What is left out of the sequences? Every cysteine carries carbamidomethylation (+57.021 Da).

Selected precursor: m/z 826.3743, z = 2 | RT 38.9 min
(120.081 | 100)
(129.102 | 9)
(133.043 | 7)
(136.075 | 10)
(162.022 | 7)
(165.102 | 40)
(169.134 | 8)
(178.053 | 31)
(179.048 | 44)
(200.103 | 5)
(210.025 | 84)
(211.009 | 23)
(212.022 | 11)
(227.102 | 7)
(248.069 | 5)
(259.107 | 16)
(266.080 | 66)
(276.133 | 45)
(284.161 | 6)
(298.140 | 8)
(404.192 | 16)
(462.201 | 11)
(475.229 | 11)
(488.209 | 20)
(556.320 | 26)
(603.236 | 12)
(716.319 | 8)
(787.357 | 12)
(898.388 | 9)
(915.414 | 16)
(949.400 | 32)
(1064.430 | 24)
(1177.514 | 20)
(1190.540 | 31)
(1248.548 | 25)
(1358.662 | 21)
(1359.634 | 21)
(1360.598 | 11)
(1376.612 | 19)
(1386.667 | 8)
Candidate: FQQAIDSREDPVSC
Probability correct: 99%
Formula: C68H106N20O26S | Monoisotopic mass: 1650.7308 Da | Bonds covered: 8 of 13 | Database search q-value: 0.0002 | Organism: Homo sapiens | Measured neutral mass: 1650.734 Da | Peptide ends: one end was not made by the enzyme | Order not fixed by the main ion series: F1-Q2, S7-D10, P11-V12
Marked peaks:
(120.081 | 100) <imm. F>
(129.102 | 9) <n/a>
(133.043 | 7) <imm. C(cam)>
(136.075 | 10) <n/a>
(162.022 | 7) <n/a>
(165.102 | 40) <n/a>
(169.134 | 8) <n/a>
(178.053 | 31) <n/a>
(179.048 | 44) <y1>
(200.103 | 5) <internal QA>
(210.025 | 84) <n/a>
(211.009 | 23) <n/a>
(212.022 | 11) <n/a>
(227.102 | 7) <n/a>
(248.069 | 5) <y2-H2O>
(259.107 | 16) <b2-NH3>
(266.080 | 66) <y2>
(276.133 | 45) <b2>
(284.161 | 6) <internal PVS>
(298.140 | 8) <n/a>
(404.192 | 16) <b3>
(462.201 | 11) <y4>
(475.229 | 11) <b4>
(488.209 | 20) <internal DSRE>
(556.320 | 26) <n/a>
(603.236 | 12) <n/a>
(716.319 | 8) <n/a>
(787.357 | 12) <n/a>
(898.388 | 9) <n/a>
(915.414 | 16) <n/a>
(949.400 | 32) <y8>
(1064.430 | 24) <y9>
(1177.514 | 20) <y10>
(1190.540 | 31) <b10>
(1248.548 | 25) <y11>
(1358.662 | 21) <a12>
(1359.634 | 21) <n/a>
(1360.598 | 11) <n/a>
(1376.612 | 19) <y12>
(1386.667 | 8) <b12>

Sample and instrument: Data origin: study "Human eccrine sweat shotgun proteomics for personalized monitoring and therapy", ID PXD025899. The origin of the sample is Homo sapiens. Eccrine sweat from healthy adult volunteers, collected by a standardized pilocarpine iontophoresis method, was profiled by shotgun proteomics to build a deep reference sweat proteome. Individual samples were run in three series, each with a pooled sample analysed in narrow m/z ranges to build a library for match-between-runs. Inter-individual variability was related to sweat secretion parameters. The sample: run type: pooled QC. Enzyme used for proteolysis: trypsin. Measured on Q Exactive Plus (HCD).